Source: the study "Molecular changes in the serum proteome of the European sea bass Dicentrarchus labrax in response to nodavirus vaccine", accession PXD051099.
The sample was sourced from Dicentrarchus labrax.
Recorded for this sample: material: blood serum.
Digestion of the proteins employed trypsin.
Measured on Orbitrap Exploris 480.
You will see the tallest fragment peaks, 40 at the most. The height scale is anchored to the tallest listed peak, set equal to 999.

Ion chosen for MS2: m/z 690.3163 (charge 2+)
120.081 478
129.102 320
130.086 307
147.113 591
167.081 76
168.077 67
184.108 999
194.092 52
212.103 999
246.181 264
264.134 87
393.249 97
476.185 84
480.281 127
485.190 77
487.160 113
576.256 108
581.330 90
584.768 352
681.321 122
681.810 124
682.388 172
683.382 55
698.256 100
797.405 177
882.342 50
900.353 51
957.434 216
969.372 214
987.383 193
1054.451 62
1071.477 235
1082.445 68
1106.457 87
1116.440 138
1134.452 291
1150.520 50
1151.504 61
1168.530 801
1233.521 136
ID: QT(-18.01)PNC(+57.02)DTTSFVK - 0.90
Mods: dehydration on T2 and carbamidomethylation on C5 | Elemental formula: C58H90N16O21S | Precursor error: -0.5 ppm | Matched intensity: 91% | Bond coverage: 10 of 11 | Species: Dicentrarchus labrax | Residues whose order the peaks leave open: Q1-T2
Peak annotations: 147.113 is y1, 246.181 is y2, 393.249 is y3, 480.281 is y4, 581.330 is y5, 797.405 is y7, 957.434 is y8, 1071.477 is y9, 1168.530 is y10, 584.768 is y10^2+, 212.103 is b2, 698.256 is b6, 900.353 is b8, 987.383 is b9, 1134.452 is b10, 1233.521 is b11, 129.102 is y1-H2O, 130.086 is y1-NH3, 1054.451 is y9-NH3, 1150.520 is y10-H2O, 1151.504 is y10-NH3, 576.256 is y10-NH3^2+, 194.092 is b2-H2O, 882.342 is b8-H2O, 969.372 is b9-H2O, 1116.440 is b10-H2O, 184.108 is a2, 1106.457 is a10, 681.810 is prec-NH3^2+, 487.160 is internal PNC(+57.02)D, 120.081 is imm(F)